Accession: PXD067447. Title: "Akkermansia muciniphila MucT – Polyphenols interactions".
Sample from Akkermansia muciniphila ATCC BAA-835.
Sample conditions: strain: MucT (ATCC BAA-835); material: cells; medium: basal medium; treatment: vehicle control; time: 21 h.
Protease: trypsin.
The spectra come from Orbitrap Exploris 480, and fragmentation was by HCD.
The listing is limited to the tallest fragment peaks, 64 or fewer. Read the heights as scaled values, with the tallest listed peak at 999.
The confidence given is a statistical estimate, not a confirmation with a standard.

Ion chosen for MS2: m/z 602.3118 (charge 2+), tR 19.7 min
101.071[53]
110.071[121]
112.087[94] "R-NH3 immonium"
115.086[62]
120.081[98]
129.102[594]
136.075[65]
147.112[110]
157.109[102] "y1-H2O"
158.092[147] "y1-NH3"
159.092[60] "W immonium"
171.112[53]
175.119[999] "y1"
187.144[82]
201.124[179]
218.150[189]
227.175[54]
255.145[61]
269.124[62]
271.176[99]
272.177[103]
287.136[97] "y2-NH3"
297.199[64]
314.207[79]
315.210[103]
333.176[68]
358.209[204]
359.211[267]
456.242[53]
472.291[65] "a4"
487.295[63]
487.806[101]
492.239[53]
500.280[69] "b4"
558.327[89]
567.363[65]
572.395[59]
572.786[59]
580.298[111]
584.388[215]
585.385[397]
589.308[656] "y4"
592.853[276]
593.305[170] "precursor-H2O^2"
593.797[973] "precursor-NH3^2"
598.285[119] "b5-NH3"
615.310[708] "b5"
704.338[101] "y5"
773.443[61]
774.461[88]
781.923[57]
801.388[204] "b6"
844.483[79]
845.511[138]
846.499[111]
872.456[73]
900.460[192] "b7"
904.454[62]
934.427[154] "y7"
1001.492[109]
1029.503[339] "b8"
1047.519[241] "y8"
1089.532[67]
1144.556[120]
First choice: RLTEDWVER
Confidence in the match: near certain
Formula: C52H82N16O17
Theoretical neutral mass: 1202.6044 Da
Explained intensity: 51%
Bond coverage: 7 of 8
Protein: Type II site-specific deoxyribonuclease (Amuc_1564, B2ULJ8)
Neutral mass: 1202.609 Da
Order not shown by the fragments: T3-E4